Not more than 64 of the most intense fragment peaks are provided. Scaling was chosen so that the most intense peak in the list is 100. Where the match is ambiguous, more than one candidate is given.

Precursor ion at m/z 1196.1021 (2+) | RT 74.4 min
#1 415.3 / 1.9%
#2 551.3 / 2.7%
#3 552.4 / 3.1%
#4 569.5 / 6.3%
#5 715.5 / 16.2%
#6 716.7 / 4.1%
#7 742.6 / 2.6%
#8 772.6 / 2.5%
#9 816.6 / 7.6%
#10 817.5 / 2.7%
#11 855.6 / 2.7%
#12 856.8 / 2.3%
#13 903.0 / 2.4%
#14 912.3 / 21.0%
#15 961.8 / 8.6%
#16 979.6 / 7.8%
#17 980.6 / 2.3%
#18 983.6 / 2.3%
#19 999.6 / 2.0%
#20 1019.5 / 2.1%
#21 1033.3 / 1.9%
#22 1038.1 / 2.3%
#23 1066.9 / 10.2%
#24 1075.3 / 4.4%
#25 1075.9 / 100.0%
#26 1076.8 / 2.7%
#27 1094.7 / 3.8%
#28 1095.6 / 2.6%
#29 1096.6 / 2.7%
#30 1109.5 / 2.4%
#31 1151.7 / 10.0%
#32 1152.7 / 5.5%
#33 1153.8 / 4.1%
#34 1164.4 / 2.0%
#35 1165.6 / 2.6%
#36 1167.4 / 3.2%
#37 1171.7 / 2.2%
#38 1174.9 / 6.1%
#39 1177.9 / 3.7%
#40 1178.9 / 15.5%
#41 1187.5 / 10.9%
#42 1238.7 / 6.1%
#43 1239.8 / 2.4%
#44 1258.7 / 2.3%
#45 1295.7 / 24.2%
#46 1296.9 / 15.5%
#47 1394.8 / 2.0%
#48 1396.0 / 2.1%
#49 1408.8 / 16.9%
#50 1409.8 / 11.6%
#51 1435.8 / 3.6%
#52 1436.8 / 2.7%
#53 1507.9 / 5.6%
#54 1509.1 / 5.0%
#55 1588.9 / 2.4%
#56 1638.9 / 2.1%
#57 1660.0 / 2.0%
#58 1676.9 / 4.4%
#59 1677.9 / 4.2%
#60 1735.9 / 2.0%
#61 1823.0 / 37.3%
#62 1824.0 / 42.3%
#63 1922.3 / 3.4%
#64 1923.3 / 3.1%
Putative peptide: QIPMVPSMVLGSGDYTPLQMAR
Reliability: secure
Modified residues: none
Matched intensity: 82%
Measured neutral mass: 2390.190 Da
Stretches of unproven order: Q1-I2, P3-M4, P6-S7, P17-R22
Assigned peaks: y20(2+) at 1075.9, y17 13C at 1824.0, y17 at 1823.0, y12 at 1295.7, y17(2+) at 912.3, y13 at 1408.8, y6 at 715.5, y12 13C at 1296.9, y13 13C at 1409.8, precursor-H2O(2+) at 1187.5, y20-H2O(2+) at 1066.9, y10 at 1151.7, y18(2+) at 961.8, y8 at 979.6, y7 at 816.6, b5 at 569.5, y11 at 1238.7, y14 at 1507.9, y10 13C at 1152.7, y14 13C at 1509.1, b16 at 1676.9, b16 13C at 1677.9, y6 13C at 716.7, y9 at 1094.7, b5-NH3 at 552.4, y7 13C at 817.5, b10 at 1096.6, b5-H2O at 551.3, y9 13C at 1095.6, y11 13C at 1239.8, y8 13C at 980.6, b9 at 983.6, y15 at 1638.9, b16-NH3 at 1660.0, b14-H2O at 1394.8

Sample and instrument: Taxonomy: Acidithiobacillus caldus. Experimental condition: strain: DSM 8584; genome: GCF_000175575.2; setting: axenic continuous culture, 38 °C; medium: Mackintosh basal salt medium with 5 mM potassium tetrathionate, pH 2.0. Protein digestion was performed with trypsin. Acquisition: CID on LTQ Orbitrap Elite. Low-resolution MS/MS; allow 0.5 m/z on fragment masses.